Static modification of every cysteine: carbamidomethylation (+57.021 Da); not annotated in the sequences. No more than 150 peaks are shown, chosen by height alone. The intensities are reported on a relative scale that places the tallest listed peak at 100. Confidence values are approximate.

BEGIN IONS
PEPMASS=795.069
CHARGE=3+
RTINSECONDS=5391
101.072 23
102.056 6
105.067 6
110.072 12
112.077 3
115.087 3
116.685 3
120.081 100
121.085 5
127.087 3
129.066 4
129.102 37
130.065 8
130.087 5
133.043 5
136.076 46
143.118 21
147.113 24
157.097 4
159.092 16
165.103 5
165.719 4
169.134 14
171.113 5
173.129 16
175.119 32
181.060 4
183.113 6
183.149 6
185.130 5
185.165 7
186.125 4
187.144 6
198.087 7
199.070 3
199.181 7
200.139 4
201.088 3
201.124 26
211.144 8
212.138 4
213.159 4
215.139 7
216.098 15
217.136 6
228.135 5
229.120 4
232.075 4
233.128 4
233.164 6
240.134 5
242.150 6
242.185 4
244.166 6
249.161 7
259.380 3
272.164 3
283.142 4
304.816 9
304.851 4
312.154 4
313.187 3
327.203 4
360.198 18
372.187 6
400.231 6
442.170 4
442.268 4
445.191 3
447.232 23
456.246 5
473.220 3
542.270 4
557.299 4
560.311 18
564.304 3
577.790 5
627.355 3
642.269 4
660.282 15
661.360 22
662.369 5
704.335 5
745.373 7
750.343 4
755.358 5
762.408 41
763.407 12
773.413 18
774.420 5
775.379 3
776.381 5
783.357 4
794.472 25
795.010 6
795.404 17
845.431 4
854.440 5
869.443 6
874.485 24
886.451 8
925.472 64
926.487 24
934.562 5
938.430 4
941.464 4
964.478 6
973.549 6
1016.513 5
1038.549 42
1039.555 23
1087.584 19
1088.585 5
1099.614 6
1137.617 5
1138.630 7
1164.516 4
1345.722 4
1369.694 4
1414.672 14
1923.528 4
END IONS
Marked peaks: 175.119 y1+ +R, 360.198 y3+ +GQ, 447.232 y4+ +S, 560.311 y5+ +I, 661.360 y6+ +T, 762.408 y7+ +T, 925.472 y8+ +Y, 1038.549 y9+ +L, 1137.617 y10+ +V, 201.124 b2+ +LS, 445.191 b4+ +ED, 660.282 b7+ +SGA, 886.451 b9+ +LI, 183.113 b2-H2O+, 312.154 b3-H2O+, 642.269 b7-H2O+, 755.358 b8-H2O+, 173.129 a2+, 198.087 internal SGA-H2O, 216.098 internal SGA, 242.150 internal GAL, 101.072 immonium Q, 102.056 immonium E, 133.043 immonium C(cam), 136.076 immonium Y, 662.369 y6+ M+1, 763.407 y7+ M+1, 1039.555 y9+ M+1, 1138.630 y10+ M+1
Candidate peptides:
- LSEDSGALIQCAVLYTTISGQR via the M+1 peak (moderate)
- LSEDSGALIQ[Deamidated]CAVLYTTISGQR (very weak)
The extra dalton could be deamidation or an isotope peak.
Protein match: Protein transport protein Sec24D (SEC24D, O94855); Residues: 737-758; Measured neutral mass: 2382.185 Da (M+1 peak)

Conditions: Sample organism: Homo sapiens. Recorded for this sample: material: liver tissue; method: LC-MS/MS, Q Exactive HF. Digestion of the proteins employed trypsin. Dissociation method: HCD.